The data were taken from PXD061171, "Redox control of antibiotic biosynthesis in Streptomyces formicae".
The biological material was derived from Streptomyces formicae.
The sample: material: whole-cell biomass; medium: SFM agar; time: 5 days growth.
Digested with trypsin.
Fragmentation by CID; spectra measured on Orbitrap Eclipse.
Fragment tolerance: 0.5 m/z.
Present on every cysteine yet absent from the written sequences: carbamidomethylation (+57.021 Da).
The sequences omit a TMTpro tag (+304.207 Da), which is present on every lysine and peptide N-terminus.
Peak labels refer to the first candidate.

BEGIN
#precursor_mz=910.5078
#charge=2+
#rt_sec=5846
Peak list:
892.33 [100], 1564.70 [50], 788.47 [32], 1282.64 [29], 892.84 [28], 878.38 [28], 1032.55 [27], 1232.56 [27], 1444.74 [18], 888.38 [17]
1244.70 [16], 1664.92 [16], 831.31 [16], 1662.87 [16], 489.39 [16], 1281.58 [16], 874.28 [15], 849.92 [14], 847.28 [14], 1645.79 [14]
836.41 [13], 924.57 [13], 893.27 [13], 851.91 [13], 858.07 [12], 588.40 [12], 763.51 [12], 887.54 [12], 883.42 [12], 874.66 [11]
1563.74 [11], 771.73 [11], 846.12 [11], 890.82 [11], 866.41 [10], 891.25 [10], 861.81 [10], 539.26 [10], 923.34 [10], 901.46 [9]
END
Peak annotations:
b2	489.39
b3	588.40
y8	788.47
precursor-18(2+)	901.46
b7	1032.55
y12	1232.56
b9	1244.70
y14	1444.74
b14	1645.79
Possible peptides:
1) ALVTLDDLVGAASDR: 90%
Modifications: only the fixed ones | Elemental formula: C72[13C]7H135N19[15N]2O27 | Theoretical neutral mass: 1819.0012 Da | Error: -0.1 ppm | Share of listed intensity explained: 23% | Bonds covered: 6 of 14 | From protein: Butirosin biosynthesis protein H N-terminal domain-containing protein (KY5_4571, A0A291QD13) | Organism: Streptomyces formicae | Observed mass: 1819.001 Da